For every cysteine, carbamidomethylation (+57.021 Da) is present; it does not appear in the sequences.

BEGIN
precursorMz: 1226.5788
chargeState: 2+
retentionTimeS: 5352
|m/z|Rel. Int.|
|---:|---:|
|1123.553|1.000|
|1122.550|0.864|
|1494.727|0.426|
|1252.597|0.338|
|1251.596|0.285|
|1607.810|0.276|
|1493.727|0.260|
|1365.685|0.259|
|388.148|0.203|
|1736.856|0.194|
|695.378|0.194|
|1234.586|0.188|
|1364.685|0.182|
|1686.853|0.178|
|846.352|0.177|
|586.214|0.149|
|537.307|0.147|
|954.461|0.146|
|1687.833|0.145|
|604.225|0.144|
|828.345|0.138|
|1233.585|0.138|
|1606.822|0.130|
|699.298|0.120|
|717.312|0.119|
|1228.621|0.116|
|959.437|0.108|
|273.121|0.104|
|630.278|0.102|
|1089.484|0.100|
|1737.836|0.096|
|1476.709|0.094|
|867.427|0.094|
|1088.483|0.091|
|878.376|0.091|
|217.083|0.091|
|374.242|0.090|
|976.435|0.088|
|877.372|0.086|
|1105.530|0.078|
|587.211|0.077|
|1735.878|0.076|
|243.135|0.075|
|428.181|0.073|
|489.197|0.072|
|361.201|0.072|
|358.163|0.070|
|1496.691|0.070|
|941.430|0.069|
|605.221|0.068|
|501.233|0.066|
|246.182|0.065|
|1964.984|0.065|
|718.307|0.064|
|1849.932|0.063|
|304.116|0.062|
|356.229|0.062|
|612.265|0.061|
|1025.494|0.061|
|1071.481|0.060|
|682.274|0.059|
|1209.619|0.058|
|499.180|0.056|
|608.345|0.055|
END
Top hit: SESGQDLEIEIQ[Deamidated]PASGDSAYQVK (98%)
Chemical formula: C103H162N26O43
Error: +5.8 ppm
Explained intensity: 75%
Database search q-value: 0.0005
Peak assignments:
mz,ion
217.083,b2
243.135,internal LE
246.182,y2
273.121,internal SGQ
304.116,b3
358.163,internal DLE
374.242,y3
388.148,internal SGQD
428.181,internal PASGD
489.197,b5
537.307,y4
586.214,b6-18
604.225,b6
608.345,y5
695.378,y6
699.298,b7-18
717.312,b7
828.345,b8-18
846.352,b8
867.427,y8
941.430,b9-18
954.461,y9
959.437,b9
1025.494,y10
1088.483,b10
1089.484,b10 iso1
1105.530,y11-17
1122.550,y11
1123.553,y11 iso1
1233.585,y12-18
1234.586,y12-18 iso1
1251.596,y12
1252.597,y12 iso1
1364.685,y13
1365.685,y13 iso1
1476.709,y14-17
1493.727,y14
1494.727,y14 iso1
1606.822,y15

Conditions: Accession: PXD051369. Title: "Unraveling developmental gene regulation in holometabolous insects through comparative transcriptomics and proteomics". Sample origin: Bombyx mori. Sample details: material: whole animal; time: egg, freshly laid (white); stage: egg. The digest was prepared with trypsin. Instrument: Orbitrap Exploris 480 (fragmentation by HCD).